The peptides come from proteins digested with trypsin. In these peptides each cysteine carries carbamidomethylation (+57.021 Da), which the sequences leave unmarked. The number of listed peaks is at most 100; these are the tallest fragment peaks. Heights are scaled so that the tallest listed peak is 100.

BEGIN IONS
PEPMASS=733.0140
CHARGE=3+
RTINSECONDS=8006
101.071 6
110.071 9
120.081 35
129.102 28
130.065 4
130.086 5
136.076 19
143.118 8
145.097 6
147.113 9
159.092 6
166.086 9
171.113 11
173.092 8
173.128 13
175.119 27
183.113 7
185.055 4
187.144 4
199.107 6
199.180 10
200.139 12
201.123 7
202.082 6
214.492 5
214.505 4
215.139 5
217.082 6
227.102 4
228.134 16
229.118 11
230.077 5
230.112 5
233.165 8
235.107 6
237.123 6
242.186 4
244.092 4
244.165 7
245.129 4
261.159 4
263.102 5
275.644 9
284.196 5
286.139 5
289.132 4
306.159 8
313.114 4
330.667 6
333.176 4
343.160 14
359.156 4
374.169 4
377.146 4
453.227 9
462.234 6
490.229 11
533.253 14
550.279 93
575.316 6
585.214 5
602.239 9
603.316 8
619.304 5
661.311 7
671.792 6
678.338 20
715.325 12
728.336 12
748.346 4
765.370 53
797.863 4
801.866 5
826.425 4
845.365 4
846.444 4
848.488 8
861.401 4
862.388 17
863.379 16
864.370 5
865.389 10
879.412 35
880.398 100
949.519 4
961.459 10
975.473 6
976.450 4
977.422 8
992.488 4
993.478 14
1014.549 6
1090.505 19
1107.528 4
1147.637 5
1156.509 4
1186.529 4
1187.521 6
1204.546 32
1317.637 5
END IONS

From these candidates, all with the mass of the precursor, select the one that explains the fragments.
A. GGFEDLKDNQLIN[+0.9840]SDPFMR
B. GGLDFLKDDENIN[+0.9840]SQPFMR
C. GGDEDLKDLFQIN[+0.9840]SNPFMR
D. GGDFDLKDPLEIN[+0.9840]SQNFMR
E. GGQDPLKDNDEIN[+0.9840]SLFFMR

B fits best. Match counts for b and y ions: 7 for A, 19 for B, 10 for C, 5 for D and 3 for E.

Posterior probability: 98%
Matched peaks: 175.119 is y1 | 306.159 is y2 | 453.227 is y3 | 550.279 is y4 | 275.644 is y4^2 | 678.338 is y5 | 765.370 is y6 | 880.398 is y7 | 993.478 is y8 | 1107.528 is y9 | 797.863 is y13^2 | 228.134 is b3 | 343.160 is b4 | 490.229 is b5 | 603.316 is b6 | 961.459 is b9 | 1090.505 is b10 | 1204.546 is b11 | 1317.637 is b12 | 289.132 is y2-17 | 533.253 is y4-17 | 661.311 is y5-17 | 748.346 is y6-17 | 862.388 is y7-18 | 863.379 is y7-17 | 975.473 is y8-18 | 976.450 is y8-17 | 1186.529 is b11-18 | 1187.521 is b11-17 | 200.139 is a3 | 462.234 is a5 | 575.316 is a6 | 143.118 is internal GL-28 | 171.113 is internal GL | 201.123 is internal LD-28 | 229.118 is internal LD | 233.165 is internal FL-28 | 235.107 is internal DF-28 | 242.186 is internal LK | 244.092 is internal EN | 245.129 is internal PF | 261.159 is internal FL | 263.102 is internal DF | 286.139 is internal GLD | 359.156 is internal KDD | 101.071 is imm. Q | 120.081 is imm. F